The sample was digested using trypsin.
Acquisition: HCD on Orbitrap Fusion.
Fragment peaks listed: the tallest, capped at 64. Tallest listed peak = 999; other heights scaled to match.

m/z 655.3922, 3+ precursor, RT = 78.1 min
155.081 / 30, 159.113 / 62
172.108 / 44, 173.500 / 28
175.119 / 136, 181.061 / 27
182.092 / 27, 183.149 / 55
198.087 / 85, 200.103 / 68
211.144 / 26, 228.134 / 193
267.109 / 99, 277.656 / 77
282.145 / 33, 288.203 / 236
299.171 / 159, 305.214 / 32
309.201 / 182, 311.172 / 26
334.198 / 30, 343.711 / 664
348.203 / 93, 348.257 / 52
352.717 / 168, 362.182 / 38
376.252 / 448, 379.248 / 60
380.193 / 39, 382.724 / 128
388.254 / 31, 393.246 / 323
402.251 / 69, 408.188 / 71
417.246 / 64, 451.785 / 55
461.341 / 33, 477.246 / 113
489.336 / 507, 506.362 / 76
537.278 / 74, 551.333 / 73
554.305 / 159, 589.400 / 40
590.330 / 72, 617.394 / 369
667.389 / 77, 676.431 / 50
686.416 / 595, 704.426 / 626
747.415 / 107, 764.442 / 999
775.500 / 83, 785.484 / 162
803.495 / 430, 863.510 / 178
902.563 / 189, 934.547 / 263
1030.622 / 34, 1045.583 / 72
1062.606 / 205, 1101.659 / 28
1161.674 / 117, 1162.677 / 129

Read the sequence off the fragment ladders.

The precursor sits at m/z 655.3922 with charge 3+, so the neutral mass is 1963.155 Da.

y ions, from the C-terminus, starting at water plus a proton (19.018):
y1 175.119: +156.101 = R
y2 288.203: +113.084 = L/I
y3 417.246: +129.043 = E
y4 554.305: +137.059 = H
y5 667.389: +113.084 = L/I
y6 764.442: +97.053 = P
y7 863.510: +99.068 = V
y8 934.547: +71.037 = A
y9 1062.606: +128.059 = Q
y10 1161.674: +99.068 = V
Gap between the last y ion and the whole peptide (MH+): 802.49 = a stretch of undetermined residues

The b-ion series, read from the N-terminus, with a start of 1.007 (one proton):
b1 376.252: +375.245 = A with the terminal +304.21
b2 489.336: +113.084 = L/I
b3 617.394: +128.058 = Q
b4 704.426: +87.032 = S
b5 803.495: +99.069 = V
b6 902.563: +99.068 = V
b7 1030.622: +128.059 = Q
b8 1101.659: +71.037 = A

The spectrum matches [+304.2071]-ALQSVVQAVPLHELR, whose calculated mass is 1963.154 Da. The mass differences alone cannot distinguish L from I.

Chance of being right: 0.99
Ion assignments: 172.108 (QA-CO internal); 175.119 (y1); 183.149 (PL-CO internal); 200.103 (QA internal); 211.144 (PL internal); 228.134 (VQ internal); 267.109 (HE internal); 277.656 (y4++); 288.203 (y2); 299.171 (VQA internal); 305.214 (tag ion); 334.198 (y5++); 348.203 (PLH internal); 348.257 (a1); 362.182 (LHE-H2O internal); 376.252 (b1); 380.193 (LHE internal); 382.724 (y6++); 417.246 (y3); 461.341 (a2); 477.246 (PLHE internal); 489.336 (b2); 537.278 (y4-NH3); 554.305 (y4); 589.400 (a3); 590.330 (PLHEL internal); 617.394 (b3); 667.389 (y5); 676.431 (a4); 686.416 (b4-H2O); 704.426 (b4); 747.415 (y6-NH3); 764.442 (y6); 775.500 (a5); 785.484 (b5-H2O); 803.495 (b5); 863.510 (y7); 902.563 (b6); 934.547 (y8); 1030.622 (b7); 1045.583 (y9-NH3); 1062.606 (y9); 1101.659 (b8); 1161.674 (y10); 1162.677 (y10 isotope)